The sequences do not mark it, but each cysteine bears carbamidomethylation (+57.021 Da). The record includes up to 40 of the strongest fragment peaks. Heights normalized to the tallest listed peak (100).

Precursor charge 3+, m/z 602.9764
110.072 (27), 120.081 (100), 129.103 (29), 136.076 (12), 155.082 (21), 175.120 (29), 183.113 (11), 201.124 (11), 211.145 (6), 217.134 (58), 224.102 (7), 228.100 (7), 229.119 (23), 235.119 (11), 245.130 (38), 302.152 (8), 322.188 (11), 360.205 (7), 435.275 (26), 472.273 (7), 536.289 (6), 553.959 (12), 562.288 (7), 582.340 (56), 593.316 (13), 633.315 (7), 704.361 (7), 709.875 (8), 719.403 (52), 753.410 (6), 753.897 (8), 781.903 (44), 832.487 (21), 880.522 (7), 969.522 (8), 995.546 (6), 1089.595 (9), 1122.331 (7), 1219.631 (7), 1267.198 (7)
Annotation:
m/z 175.120: y1
m/z 322.188: y2
m/z 435.275: y3
m/z 582.340: y4
m/z 719.403: y5
m/z 360.205: y5++
m/z 832.487: y6
m/z 1089.595: y8
m/z 709.875: y11++
m/z 781.903: y13++
m/z 553.959: y14+++
m/z 245.130: b2
m/z 302.152: b3
m/z 536.289: y8-H2O++
m/z 217.134: a2
m/z 155.082: int PG
m/z 183.113: int TV-H2O
m/z 201.124: int TV
m/z 229.119: int VE
m/z 110.072: imm. H
m/z 120.081: imm. F
Interpretation: FPGSTVEEQLHFIFR
Estimated confidence: 99%
Modified residues: none; Elemental formula: C85H123N21O23; Matched intensity: 77%; Cleavages seen: 11 of 14; Species: Homo sapiens; Precursor neutral mass: 1805.907 Da

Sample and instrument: The sample material stems from Homo sapiens. Fragmentation by HCD.